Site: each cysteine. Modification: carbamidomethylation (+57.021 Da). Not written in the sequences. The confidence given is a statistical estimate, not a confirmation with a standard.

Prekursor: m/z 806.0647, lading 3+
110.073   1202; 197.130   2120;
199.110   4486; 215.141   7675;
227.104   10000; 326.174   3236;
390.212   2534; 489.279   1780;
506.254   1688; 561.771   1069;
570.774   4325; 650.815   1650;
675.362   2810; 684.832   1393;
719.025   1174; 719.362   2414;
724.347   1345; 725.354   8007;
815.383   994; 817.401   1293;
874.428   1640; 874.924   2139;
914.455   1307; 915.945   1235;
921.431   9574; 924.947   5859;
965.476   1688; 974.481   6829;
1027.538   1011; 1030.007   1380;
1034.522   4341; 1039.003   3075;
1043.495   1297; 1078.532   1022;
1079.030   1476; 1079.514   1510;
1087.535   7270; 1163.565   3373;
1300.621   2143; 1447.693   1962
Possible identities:
1. ELPEVTNSVFHEIN(deam)MWVSQR, probability 0.99
Calculated mass: 2415.1529 Da
Mass error: +8.0 ppm
Intensity explained: 83%
From protein: Monoglyceride lipase (MGLL, Q99685)
Residues: 274-293
Protein's organism: Homo sapiens
Order taken from the database: E1-L2, S8-V9, N14-M15, S18-R20
Fragment matches:
ion	m/z
H immonium	110.073
internal-PE-CO	199.110
a2+	215.141
internal-PE	227.104
internal-PEV	326.174
y3+	390.212
y4+	489.279
y10++	650.815
y5+	675.362
y11++	724.347
y18+++	725.354
y13++	817.401
y14++	874.428
y14++ isotope	874.924
y15-H2O++	915.945
y7+	921.431
y15++	924.947
y16-H2O++	965.476
y16++	974.481
y17-H2O++	1030.007
y8+	1034.522
y17++	1039.003
y18-H2O++	1078.532
y18-NH3++	1079.030
y18++	1087.535
y9+	1163.565
y10+	1300.621
y11+	1447.693

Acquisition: The sample was obtained from Homo sapiens. Enzyme used for proteolysis: trypsin. How were the ions fragmented? By HCD.